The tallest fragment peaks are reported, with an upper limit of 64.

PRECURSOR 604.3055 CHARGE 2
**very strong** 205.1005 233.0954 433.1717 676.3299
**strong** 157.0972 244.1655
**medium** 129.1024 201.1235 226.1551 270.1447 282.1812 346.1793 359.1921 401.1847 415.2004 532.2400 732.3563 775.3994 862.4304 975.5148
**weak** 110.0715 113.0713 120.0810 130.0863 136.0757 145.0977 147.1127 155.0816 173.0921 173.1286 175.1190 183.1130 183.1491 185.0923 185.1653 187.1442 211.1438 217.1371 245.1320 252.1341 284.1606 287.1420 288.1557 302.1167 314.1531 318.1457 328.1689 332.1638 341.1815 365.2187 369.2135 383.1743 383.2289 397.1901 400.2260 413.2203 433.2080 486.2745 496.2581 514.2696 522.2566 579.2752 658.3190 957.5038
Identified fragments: 147.1127 y1; 244.1655 y2; 359.1921 y3; 522.2566 y4; 579.2752 y5; 676.3299 y6; 775.3994 y7; 862.4304 y8; 975.5148 y9; 233.0954 b2; 346.1793 b3; 433.2080 b4; 129.1024 y1-H2O; 130.0863 y1-NH3; 226.1551 y2-H2O; 341.1815 y3-H2O; 658.3190 y6-H2O; 957.5038 y9-H2O; 328.1689 b3-H2O; 415.2004 b4-H2O; 514.2696 b5-H2O; 205.1005 a2; 155.0816 int PG; 173.1286 int LS-CO; 183.1130 int LS-H2O; 201.1235 int LS; 217.1371 int ML-CO; 245.1320 int ML; 284.1606 int SVP; 314.1531 int MLS-H2O; 318.1457 int PGY; 332.1638 int MLS; 433.1717 int PGYD; 136.0757 imm. Y
Leading candidate: TMLSVPGYDPK
Est. probability: 99%
Competing matches: n/a
Modifications: none
Chemical formula: C54H86N12O17S
Calculated monoisotopic mass: 1206.5955 Da
Error: +0.8 ppm
Explained intensity: 80%
Cleavages seen: 9 of 10
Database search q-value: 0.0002
From protein: Valine--tRNA ligase, mitochondrial (A0A0F7SVW6)
Protein positions: 318-328
Organism: Phaffia rhodozyma
Stretches of unproven order: T1-M2

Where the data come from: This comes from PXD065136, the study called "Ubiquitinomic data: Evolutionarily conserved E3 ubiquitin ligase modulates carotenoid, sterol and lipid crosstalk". Sample source (organism): Phaffia rhodozyma. Sample details: strain: CBS 6938; genotype: wild type; material: cells; time: 12 h culture; extract: K-ε-GG ubiquitin remnant peptide enrichment. Digestion was done with trypsin. Acquired on Q Exactive HF-X with HCD.